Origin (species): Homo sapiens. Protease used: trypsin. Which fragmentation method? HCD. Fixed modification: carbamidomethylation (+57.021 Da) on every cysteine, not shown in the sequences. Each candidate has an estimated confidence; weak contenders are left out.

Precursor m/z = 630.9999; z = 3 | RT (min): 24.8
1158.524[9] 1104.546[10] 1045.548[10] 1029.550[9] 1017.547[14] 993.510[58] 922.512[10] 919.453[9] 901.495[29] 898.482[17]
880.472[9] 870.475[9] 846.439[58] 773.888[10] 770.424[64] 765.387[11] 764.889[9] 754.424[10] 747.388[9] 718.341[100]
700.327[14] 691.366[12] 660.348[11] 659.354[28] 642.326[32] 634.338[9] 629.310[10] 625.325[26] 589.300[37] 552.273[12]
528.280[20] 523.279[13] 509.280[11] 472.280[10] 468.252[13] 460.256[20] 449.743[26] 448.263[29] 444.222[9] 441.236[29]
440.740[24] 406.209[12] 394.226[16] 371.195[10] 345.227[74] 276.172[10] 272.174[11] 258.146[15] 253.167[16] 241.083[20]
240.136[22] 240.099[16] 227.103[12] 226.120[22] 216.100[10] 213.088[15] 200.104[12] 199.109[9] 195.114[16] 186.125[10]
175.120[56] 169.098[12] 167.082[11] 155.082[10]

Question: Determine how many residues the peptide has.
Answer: It contains 15 residues.

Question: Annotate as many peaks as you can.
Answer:
mz,ion
175.120,y1 +R
345.227,y3 +GL
460.256,y4 +D
589.300,y5 +E
718.341,y6 +E
846.439,y7 +K
993.510,y8 +F
528.280,b4
642.326,b5 +N
770.424,b6 +K
898.482,b7 +Q
449.743,b7++
1045.548,b8 +F
523.279,b8++
773.888,b12++
700.327,y6-H2O
1104.546,y9-NH3
253.167,b2-NH3
880.472,b7-H2O
440.740,b7-H2O++
441.236,b7-NH3++
240.136,int(KE-H2O)
258.146,int(KE)
276.172,int(FK)

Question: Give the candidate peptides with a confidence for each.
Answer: LREENKQFKEEDGLR (confidence 99%)